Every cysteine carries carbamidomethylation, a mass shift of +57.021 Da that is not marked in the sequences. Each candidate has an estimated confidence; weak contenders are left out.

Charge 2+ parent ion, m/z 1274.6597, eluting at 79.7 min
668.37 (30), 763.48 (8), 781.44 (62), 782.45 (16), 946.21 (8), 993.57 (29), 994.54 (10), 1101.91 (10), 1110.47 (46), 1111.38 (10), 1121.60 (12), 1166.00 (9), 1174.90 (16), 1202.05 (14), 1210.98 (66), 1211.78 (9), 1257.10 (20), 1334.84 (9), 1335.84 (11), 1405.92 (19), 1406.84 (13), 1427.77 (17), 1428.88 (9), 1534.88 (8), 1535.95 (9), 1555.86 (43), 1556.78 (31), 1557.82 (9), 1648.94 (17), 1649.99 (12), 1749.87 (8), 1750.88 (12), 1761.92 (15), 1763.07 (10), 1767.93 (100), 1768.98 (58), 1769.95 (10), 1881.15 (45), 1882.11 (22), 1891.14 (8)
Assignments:
ion	m/z
y6	668.37
y7	781.44
y9	993.57
y10	1121.60
y12	1334.84
y13	1405.92
y14	1534.88
y15	1648.94
y16	1761.92
y17	1891.14
y17(2+)	946.21
y21(2+)	1110.47
y22(2+)	1174.90
b14	1427.77
b15	1555.86
b17	1767.93
b18	1881.15
y7-H2O	763.48
b17-H2O	1749.87
b17-NH3	1750.88
y7 M+1	782.45
y9 M+1	994.54
y13 M+1	1406.84
b14 M+1	1428.88
y14 M+1	1535.95
b15 M+1	1556.78
y15 M+1	1649.99
y16 M+1	1763.07
b17 M+1	1768.98
b18 M+1	1882.11
Peptide matches:
#1 SIEAGTVEINEAGRKPDLPFGGYK [almost certain]
Modifications: none
Calculated monoisotopic mass: 2547.2969 Da
Precursor error: +3.1 ppm
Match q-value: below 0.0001
Protein match: Putative aldehyde dehydrogenase (SAV2122, Q99SD6)
Taxon: Staphylococcus aureus
Precursor neutral mass: 2547.305 Da

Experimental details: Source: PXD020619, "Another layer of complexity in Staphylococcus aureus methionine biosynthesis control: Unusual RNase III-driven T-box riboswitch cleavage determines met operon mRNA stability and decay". In terms of species, the sample is from Staphylococcus aureus subsp. aureus str. Newman. The sample: strain: Newman; material: cells; medium: chemically defined medium without methionine; treatment: methionine addition after methionine deprivation; dose: 10 mM methionine; time: 240 min after methionine addition; method: Orbitrap Elite, label-free. The proteins had been digested by trypsin. Fragmentation type: CID. Fragment m/z values are accurate only to about 0.5.